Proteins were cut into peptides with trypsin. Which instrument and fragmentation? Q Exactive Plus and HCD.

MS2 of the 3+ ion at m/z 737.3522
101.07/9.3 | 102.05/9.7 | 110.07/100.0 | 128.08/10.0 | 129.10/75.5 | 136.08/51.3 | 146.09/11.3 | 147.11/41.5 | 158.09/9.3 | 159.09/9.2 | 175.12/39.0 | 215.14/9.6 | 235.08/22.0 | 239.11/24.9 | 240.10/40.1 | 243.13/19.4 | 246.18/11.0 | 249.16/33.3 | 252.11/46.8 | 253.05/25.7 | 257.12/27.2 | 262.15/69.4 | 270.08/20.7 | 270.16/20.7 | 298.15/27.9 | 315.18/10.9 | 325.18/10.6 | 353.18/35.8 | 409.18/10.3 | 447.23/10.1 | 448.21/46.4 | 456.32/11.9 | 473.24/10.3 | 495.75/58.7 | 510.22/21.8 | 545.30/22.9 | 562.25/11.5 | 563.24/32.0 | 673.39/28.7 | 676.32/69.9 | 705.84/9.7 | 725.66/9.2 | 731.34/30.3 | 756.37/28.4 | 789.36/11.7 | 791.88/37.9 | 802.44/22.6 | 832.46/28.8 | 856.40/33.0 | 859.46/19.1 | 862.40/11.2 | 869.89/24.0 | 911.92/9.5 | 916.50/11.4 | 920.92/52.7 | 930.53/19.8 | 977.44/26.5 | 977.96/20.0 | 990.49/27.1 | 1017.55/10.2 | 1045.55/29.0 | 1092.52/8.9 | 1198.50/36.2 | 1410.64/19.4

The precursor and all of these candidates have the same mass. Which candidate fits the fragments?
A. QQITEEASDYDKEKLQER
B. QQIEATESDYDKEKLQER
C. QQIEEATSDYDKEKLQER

(C)

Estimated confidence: probable, 90%
Ion assignments: 175.12 is y1; 545.30 is y4; 673.39 is y5; 802.44 is y6; 930.53 is y7; 1045.55 is y8; 705.84 is y11²⁺; 756.37 is y12²⁺; 791.88 is y13²⁺; 856.40 is y14²⁺; 920.92 is y15²⁺; 257.12 is b2; 158.09 is y1-NH3; 911.92 is y15-H2O²⁺; 239.11 is b2-H2O; 240.10 is b2-NH3; 353.18 is b3-NH3; 101.07 is a1; 731.34 is precursor-H2O³⁺; 102.05 is Imm-E; 136.08 is Imm-Y